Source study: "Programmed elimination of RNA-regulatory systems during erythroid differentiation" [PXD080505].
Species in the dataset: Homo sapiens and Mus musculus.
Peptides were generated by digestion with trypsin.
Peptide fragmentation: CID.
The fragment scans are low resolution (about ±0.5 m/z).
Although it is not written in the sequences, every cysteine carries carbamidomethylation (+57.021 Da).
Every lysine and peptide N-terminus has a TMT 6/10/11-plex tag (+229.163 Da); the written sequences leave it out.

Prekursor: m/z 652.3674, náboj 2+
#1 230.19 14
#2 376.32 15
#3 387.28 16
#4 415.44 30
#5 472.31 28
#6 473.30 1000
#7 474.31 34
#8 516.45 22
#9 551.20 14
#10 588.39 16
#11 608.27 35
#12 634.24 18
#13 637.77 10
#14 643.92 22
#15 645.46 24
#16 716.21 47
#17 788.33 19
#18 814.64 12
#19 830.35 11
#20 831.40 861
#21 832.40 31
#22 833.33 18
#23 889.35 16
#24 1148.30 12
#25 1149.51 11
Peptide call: NATEADPK
Confidence: 99%
Modified residues: only the fixed ones
Cleavages seen: 6 of 7
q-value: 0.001
Neutral mass: 1302.720 Da
Interpreted peaks: 376.32 (y1) | 415.44 (b2) | 473.30 (y2) | 474.31 (y2 M+1) | 516.45 (b3) | 588.39 (y3) | 645.46 (b4) | 716.21 (b5) | 831.40 (b6) | 832.40 (b6 M+1)